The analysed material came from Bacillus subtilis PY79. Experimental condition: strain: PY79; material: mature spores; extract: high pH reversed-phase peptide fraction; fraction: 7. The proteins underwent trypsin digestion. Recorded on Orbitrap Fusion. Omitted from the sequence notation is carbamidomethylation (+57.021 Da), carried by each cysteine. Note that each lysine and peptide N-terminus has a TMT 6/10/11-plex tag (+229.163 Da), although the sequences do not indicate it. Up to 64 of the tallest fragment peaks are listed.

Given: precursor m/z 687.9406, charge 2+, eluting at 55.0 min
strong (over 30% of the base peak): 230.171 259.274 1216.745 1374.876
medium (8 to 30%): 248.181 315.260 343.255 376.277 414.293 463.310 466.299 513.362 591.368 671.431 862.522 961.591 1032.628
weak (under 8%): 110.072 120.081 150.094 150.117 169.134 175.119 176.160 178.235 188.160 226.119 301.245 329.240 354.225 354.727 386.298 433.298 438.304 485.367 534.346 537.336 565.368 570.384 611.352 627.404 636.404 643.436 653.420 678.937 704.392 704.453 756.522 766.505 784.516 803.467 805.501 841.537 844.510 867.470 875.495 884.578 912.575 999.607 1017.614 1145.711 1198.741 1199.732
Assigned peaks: y_1 +K 376.277 | y_2 +S 463.310 | y_3 +A 534.346 | y_4 +G 591.368 | y_5 +I 704.453 | y_6 +T 805.501 | y_7 +G 862.522 | y_8 +V 961.591 | y_9 +A 1032.628 | b_1 +L 343.255 | b_2 +A 414.293 | b_3 +V 513.362 | b_4 +G 570.384 | b_5 +T 671.431 | b_6 +I 784.516 | b_7 +G 841.537 | b_8 +A 912.575 | b_9 +S 999.607 | y_7-H2O 844.510 | b_5-H2O 653.420 | b_6-H2O 766.505 | a_1 315.260 | a_2 386.298 | a_3 485.367 | a_5 643.436 | a_6 756.522 | a_8 884.578 | precursor-H2O²⁺ 678.937 | precursor 1374.876 | cleaved tag 230.171
Leading candidate: LAVGTIGASK, probability 99%
Modifications: only the fixed ones
Molecular formula: C56[13C]8H113N13[15N]2O17
Theoretical neutral mass: 1373.8648 Da
Matched intensity: 62%
Bonds covered: 9 of 9
Observed mass: 1373.867 Da